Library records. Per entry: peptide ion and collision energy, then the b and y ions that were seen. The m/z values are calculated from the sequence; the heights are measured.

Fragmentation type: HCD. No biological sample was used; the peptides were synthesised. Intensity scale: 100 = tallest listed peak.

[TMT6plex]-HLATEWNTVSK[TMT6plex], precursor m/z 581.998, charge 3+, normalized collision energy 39
240.660[5] = b2(2+)
276.179[6] = b3(2+)
326.703[5] = b4(2+)
367.229[26] = b1
376.276[25] = y1
391.224[13] = b5(2+)
463.308[100] = y2
480.313[24] = b2
484.264[5] = b6(2+)
541.285[8] = b7(2+)
551.350[28] = b3
562.376[34] = y3
591.809[2] = b8(2+)
652.398[18] = b4
663.424[22] = y4
777.467[11] = y5
781.441[50] = b5
967.520[6] = b6
1081.563[4] = b7

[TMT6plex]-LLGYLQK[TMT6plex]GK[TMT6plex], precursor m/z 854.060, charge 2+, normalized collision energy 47
343.254[100] = b1
376.276[22] = y1
433.297[29] = y2
456.338[35] = b2
513.360[58] = b3
676.423[35] = b4
789.507[11] = b5
790.555[14] = y3
917.566[7] = b6
918.614[8] = y4
1031.698[4] = y5
1251.782[4] = y7

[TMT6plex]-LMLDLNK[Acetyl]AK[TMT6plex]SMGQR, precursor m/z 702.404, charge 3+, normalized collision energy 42
175.119[25] = y1
303.178[2] = y2
343.254[32] = b1
360.199[6] = y3
468.268[2] = y6(2+)
474.295[26] = b2
491.239[5] = y4
503.787[3] = y7(2+)
550.323[4] = b7(2+)
578.271[10] = y5
587.379[10] = b3
588.840[3] = y8(2+)
645.861[4] = y9(2+)
702.406[100] = b4
759.917[5] = y11(2+)
764.470[5] = b9(2+)
807.986[3] = b10(2+)
815.490[5] = b5
816.459[6] = y12(2+)
873.507[3] = b11(2+)
881.979[6] = y13(2+)
929.533[10] = b6
935.529[5] = y6
966.047[5] = b13(2+)
1006.567[6] = y7
1099.638[3] = b7
1176.672[3] = y8
1290.715[3] = y9
1403.799[2] = y10
1518.826[2] = y11

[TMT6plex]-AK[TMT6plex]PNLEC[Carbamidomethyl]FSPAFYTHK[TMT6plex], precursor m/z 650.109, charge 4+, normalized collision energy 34
257.171[67] = y2(2+)
307.695[43] = y3(2+)
329.736[14] = b2(2+)
376.276[71] = y1
389.226[24] = y4(2+)
435.284[10] = b4(2+)
462.761[19] = y5(2+)
491.826[14] = b5(2+)
513.335[90] = y2
546.806[19] = y7(2+)
556.347[43] = b6(2+)
614.382[67] = y3
636.363[52] = b7(2+)
658.465[5] = b2
709.897[38] = b8(2+)
753.413[100] = b9(2+)
777.446[29] = y4
837.458[90] = b11(2+)
910.992[29] = b12(2+)
924.514[10] = y5
992.524[5] = b13(2+)
1092.604[5] = y7

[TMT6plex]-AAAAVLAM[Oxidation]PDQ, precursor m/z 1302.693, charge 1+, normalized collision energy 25
301.207[2] = b1
359.156[5] = y3
372.244[4] = b2
443.282[7] = b3
506.192[4] = y4
514.319[21] = b4
613.387[54] = b5
690.313[2] = y6
726.471[56] = b6
789.381[1] = y7
797.508[80] = b7
944.544[100] = b8
1156.623[8] = b10

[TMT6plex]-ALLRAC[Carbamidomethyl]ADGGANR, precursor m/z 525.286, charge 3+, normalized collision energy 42
145.085[2] = y2(2+)
175.119[63] = y1
289.162[5] = y2
301.207[34] = b1
342.242[14] = b4(2+)
360.199[4] = y3
377.760[3] = b5(2+)
414.291[57] = b2
417.220[7] = y4
457.776[6] = b6(2+)
474.242[100] = y5
493.294[5] = b7(2+)
524.241[2] = y10(2+)
527.375[23] = b3
550.808[34] = b8(2+)
579.319[11] = b9(2+)
580.783[3] = y11(2+)
589.269[19] = y6
607.829[28] = b10(2+)
637.325[4] = y12(2+)
660.306[15] = y7
700.369[8] = b12(2+)
820.337[9] = y8
891.374[12] = y9
1214.651[1] = b10